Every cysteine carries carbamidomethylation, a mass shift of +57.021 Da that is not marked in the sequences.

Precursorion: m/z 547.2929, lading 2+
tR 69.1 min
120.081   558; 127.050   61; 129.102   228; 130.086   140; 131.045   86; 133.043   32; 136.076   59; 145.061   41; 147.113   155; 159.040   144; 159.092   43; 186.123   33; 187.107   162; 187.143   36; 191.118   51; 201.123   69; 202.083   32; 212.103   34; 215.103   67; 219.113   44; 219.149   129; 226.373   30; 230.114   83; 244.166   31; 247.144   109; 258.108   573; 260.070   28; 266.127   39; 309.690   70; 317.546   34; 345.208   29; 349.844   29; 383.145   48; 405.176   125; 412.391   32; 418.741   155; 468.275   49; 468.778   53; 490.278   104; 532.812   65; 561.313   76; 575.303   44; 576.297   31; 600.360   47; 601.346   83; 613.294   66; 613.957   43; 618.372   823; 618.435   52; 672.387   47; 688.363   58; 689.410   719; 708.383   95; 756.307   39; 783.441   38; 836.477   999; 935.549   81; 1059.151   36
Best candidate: (+43.01)-DVFAPRFAK
Probability: 0.90
Mods: carbamylation on the N-terminus
Molecular formula: C51H76N14O13
Precursor error: -0.3 ppm
Explained intensity: 77%
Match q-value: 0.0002
Order taken from the database: P5-A8
Peak annotations: 836.477: y(7) | 618.372: y(5) | 689.410: y(6) | 258.108: b(2) | 120.081: imm F | 129.102: y(1)-H2O | 147.113: y(1) | 418.741: y(7)^2 | 159.040: b(1) | 130.086: y(1)-NH3 | 219.149: VF-CO internal | 405.176: b(3) | 247.144: VF internal | 131.045: a(1) | 230.114: a(2) | 601.346: y(5)-NH3 | 935.549: y(8) | 309.690: y(5)^2 | 201.123: y(2)-NH3 | 468.778: y(8)^2+i | 191.118: FA-CO internal | 468.275: y(8)^2 | 672.387: y(6)-NH3 | 219.113: FA internal | 345.208: y(6)^2

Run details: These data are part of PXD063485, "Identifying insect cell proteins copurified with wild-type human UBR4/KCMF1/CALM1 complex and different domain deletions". The sample was sourced from Trichoplusia ni. Protein digestion was performed with trypsin. Instrument used: Orbitrap Exploris 480. Fragmentation used: HCD.